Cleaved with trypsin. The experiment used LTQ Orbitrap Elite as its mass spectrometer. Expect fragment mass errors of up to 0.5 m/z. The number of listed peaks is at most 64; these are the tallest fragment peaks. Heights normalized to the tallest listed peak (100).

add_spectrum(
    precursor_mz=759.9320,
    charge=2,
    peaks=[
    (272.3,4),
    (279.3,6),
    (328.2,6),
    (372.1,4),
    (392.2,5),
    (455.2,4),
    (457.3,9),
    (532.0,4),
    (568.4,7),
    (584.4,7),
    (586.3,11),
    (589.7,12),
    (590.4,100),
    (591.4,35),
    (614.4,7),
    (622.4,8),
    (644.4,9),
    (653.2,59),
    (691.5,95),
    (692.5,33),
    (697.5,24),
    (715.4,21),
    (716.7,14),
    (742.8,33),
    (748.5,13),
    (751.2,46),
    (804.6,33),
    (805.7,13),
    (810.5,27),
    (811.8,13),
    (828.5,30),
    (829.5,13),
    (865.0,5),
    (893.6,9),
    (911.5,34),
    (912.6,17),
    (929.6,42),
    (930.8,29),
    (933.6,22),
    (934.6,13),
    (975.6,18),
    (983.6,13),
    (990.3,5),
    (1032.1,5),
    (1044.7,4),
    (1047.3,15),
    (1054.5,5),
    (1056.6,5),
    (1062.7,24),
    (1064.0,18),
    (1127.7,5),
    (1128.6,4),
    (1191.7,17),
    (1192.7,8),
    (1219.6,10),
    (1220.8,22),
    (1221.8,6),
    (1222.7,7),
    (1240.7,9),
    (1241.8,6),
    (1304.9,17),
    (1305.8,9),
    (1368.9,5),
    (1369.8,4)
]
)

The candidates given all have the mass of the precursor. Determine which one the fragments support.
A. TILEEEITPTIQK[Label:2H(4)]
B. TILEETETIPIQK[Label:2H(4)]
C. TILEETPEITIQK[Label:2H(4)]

Pick A, TILEEEITPTIQK[Label:2H(4)].

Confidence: 99%
Fragment matches:
m/z 279.3: y_2
m/z 392.2: y_3
m/z 590.4: y_5
m/z 691.5: y_6
m/z 804.6: y_7
m/z 933.6: y_8
m/z 1062.7: y_9
m/z 532.0: y_9(2+)
m/z 1191.7: y_10
m/z 1304.9: y_11
m/z 653.2: y_11(2+)
m/z 328.2: b_3
m/z 457.3: b_4
m/z 586.3: b_5
m/z 715.4: b_6
m/z 828.5: b_7
m/z 929.6: b_8
m/z 1127.7: b_10
m/z 1240.7: b_11
m/z 1368.9: b_12
m/z 1044.7: y_9-H2O
m/z 568.4: b_5-H2O
m/z 697.5: b_6-H2O
m/z 810.5: b_7-H2O
m/z 911.5: b_8-H2O
m/z 1222.7: b_11-H2O
m/z 751.2: prec-H2O(2+)
m/z 591.4: y_5 isotope
m/z 692.5: y_6 isotope
m/z 805.7: y_7 isotope
m/z 829.5: b_7 isotope
m/z 912.6: b_8-H2O isotope
m/z 934.6: y_8 isotope
m/z 1128.6: b_10 isotope
m/z 1192.7: y_10 isotope
m/z 1241.8: b_11 isotope
m/z 1305.8: y_11 isotope
m/z 1369.8: b_12 isotope